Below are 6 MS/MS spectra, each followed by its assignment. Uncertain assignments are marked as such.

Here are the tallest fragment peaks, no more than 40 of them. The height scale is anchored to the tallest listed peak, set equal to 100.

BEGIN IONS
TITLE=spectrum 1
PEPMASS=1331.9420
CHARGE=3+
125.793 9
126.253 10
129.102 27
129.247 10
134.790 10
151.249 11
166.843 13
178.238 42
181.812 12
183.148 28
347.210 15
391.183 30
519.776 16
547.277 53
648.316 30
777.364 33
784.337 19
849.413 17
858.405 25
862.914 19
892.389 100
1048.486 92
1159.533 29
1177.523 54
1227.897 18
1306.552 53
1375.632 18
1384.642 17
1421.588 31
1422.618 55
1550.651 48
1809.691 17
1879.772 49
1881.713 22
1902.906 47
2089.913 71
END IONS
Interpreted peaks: y8 at 892.39, y10 at 1048.49, y19 at 2089.91, y11 at 1177.52, y12 at 1306.55, y5 at 547.28, y17 at 1879.77, y14 at 1550.65, b21 at 1902.91, y7 at 777.36, y13 at 1421.59, y6 at 648.32, y3 at 391.18, b12 at 1159.53, y1-18 at 129.10, b19-17^2 at 858.41, b15-18 at 1384.64, b3 at 347.21
Candidates: {"FKAPESAAAGNDATAAGTTVAPIAEEEDEEGVDETGVDEK at M+2": "strong"}
Mods: none; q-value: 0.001; Source protein: Nascent polypeptide-associated complex subunit alpha (LOC113504156, A0A7E5WMY8); Organism: Trichoplusia ni; Stretches of unproven order: F1-A3, P4-D12, A13-A21, P22-I23, A24-E26, G31-V32, G36-V37, D38-K40

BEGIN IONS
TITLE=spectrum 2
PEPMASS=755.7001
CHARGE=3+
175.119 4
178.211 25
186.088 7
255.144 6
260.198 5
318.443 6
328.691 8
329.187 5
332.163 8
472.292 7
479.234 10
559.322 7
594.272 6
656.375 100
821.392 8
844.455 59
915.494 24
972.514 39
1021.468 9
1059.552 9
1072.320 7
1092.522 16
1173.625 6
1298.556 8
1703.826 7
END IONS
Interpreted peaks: y6 at 656.38, y8 at 844.46, y10 at 972.51, y9 at 915.49, b11 at 1092.52, y11 at 1059.55, b10 at 1021.47, y6^2 at 328.69, b8 at 821.39, y4 at 472.29, internal NA at 186.09, y5 at 559.32, y2-17 at 255.14, b6 at 594.27, y1 at 175.12
Candidates: {"NN(+0.98)GVAHLNAEANSGASTPSLSPR": "moderate", "N(+0.98)NGVAHLNAEANSGASTPSLSPR": "very weak"}
The site of the modification is ambiguous.
Source protein: Fibronectin type-III domain-containing protein 3a isoform X1 (LOC113501482, A0A7E5WE53); Organism: Trichoplusia ni

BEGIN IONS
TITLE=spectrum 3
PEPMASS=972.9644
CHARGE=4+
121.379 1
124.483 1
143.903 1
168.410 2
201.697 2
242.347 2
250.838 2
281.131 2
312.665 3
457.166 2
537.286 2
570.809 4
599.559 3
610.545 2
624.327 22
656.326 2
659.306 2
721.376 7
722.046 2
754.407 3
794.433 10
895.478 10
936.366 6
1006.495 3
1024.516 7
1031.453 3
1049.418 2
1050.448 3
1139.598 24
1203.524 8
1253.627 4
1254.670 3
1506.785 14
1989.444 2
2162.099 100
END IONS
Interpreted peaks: y21 at 2162.10, y10 at 1139.60, y5 at 624.33, y14 at 1506.79, y7 at 794.43, y8 at 895.48, b14-18 at 1203.52, y9-18 at 1024.52, y21^3 at 721.38, b11 at 936.37, y11 at 1253.63, y5^2 at 312.67, b12 at 1049.42, b6-18 at 457.17
Candidates: {"SGGSGETSDSAIATIGSTM(+15.99)PPTATSTPGVNPFTGLPHSQR at M+1": "weak"}

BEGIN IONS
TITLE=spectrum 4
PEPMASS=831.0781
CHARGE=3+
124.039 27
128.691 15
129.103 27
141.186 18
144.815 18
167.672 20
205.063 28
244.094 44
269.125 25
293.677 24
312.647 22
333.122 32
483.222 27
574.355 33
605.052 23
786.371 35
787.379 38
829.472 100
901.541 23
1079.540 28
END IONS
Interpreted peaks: y5 at 574.36, b3 at 333.12, b2 at 205.06, y19^2 at 1079.54, internal QPQE at 483.22, y1-18 at 129.10, b3-64 at 269.13, y8 at 901.54
Candidates: {"GM(+15.99)QPQEQLGPYTNELVDGEIKK at M+1": "weak"}

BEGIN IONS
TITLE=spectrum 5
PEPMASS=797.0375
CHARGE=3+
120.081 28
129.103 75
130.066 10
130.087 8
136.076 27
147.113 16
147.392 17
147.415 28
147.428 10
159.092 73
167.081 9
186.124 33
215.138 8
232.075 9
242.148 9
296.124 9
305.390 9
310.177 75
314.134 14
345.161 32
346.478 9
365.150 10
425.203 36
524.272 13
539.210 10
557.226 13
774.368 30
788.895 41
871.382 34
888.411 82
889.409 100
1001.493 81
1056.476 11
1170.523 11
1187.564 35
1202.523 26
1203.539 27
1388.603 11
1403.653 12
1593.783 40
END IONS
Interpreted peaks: b8 at 889.41, y7 at 888.41, y8 at 1001.49, y1-18 at 129.10, y2 at 310.18, Imm-W at 159.09, y3 at 425.20, y9 at 1187.56, internal GK at 186.12, y6 at 774.37, Imm-F at 120.08, Imm-Y at 136.08, b11 at 1202.52, y1 at 147.11, internal PSE at 314.13, y4 at 524.27, y11 at 1403.65, b12 at 1388.60, b10-17 at 1056.48, internal PSE-18 at 296.12, y1-17 at 130.09
Candidates: {"FGKPN(+0.98)ENTPSEWLNSYVDYK": "weak", "FGKPNEN(+0.98)TPSEWLNSYVDYK": "weak"}
The site of the modification is ambiguous.
Source protein: H/ACA ribonucleoprotein complex subunit 4-like (LOC113492352, A0A7E5VBG0); Organism: Trichoplusia ni

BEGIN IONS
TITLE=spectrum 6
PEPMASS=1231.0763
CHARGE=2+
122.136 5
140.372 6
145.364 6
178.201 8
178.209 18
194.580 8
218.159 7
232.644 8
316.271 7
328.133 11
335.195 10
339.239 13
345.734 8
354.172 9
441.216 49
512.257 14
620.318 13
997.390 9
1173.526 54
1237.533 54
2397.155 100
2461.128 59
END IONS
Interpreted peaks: y11-64 at 1173.53, y11 at 1237.53, b4 at 441.22, b5 at 512.26, internal PLK at 339.24, b3 at 328.13, y3 at 335.20
Candidates: {"C(+39.99)LALATADSPLKPEEM(+15.99)DLGDSTK": "very weak"}

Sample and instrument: Species in the dataset: Spodoptera frugiperda and Trichoplusia ni. Peptides were generated by digestion with trypsin. The software merged each recognised isotope cluster into one peak at charge 1.